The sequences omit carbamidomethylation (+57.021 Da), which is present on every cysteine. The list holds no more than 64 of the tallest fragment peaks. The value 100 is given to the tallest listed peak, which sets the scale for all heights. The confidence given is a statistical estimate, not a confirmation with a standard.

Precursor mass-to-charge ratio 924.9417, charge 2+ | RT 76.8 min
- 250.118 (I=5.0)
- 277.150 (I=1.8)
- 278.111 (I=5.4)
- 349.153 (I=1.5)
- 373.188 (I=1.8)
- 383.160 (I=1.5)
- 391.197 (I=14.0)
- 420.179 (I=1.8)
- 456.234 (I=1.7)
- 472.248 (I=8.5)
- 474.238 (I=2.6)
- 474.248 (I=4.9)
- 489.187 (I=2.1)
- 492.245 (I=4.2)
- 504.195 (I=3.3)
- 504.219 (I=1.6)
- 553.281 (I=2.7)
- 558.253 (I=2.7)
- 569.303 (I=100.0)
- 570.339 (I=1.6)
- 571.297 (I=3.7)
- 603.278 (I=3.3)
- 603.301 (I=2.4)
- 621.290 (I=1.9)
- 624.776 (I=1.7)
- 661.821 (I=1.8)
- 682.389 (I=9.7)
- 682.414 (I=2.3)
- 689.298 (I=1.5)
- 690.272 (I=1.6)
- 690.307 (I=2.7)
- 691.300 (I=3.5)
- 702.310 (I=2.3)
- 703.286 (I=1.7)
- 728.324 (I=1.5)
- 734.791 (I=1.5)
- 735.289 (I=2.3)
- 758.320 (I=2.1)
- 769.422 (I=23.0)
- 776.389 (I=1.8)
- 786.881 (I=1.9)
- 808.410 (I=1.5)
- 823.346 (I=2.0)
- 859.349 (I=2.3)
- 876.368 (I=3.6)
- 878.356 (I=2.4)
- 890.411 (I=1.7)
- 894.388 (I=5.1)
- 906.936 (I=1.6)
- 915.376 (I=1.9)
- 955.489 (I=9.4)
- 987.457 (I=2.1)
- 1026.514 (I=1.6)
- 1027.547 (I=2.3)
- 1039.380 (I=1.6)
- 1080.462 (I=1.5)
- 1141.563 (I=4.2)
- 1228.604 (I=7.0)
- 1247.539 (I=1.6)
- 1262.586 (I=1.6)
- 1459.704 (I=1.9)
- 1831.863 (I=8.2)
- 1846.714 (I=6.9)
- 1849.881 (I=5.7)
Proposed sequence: NYLTESDAWSLPPAER
Certainty: 99%
Mods: none
Monoisotopic mass: 1847.8690 Da
Precursor error: -0.1 ppm
Intensity explained: 69%
Backbone bonds with an ion: 11 of 15
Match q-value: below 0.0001
Protein match: ATP-binding cassette transporter abc2 (abc2, Q10185)
Measured neutral mass: 1847.869 Da
Order taken from the database: N1-Y2, P13-R16
Peak assignments: 472.248 [y4] | 569.303 [y5] | 682.389 [y6] | 769.422 [y7] | 955.489 [y8] | 1141.563 [y10] | 1228.604 [y11] | 278.111 [b2] | 391.197 [b3] | 492.245 [b4] | 621.290 [b5] | 823.346 [b7] | 894.388 [b8] | 1080.462 [b9] | 373.188 [b3-H2O] | 474.238 [b4-H2O] | 603.278 [b5-H2O] | 690.307 [b6-H2O] | 691.300 [b6-NH3] | 876.368 [b8-H2O] | 1262.586 [b11-H2O] | 250.118 [a2]

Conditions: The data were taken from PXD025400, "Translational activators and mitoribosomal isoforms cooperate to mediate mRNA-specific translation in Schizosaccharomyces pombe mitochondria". Sampled organism(s): Schizosaccharomyces pombe 927. Experimental condition: material: mitochondria; extract: anti-cMyc immunoprecipitate. Protease used: trypsin. The instrument was timsTOF Pro.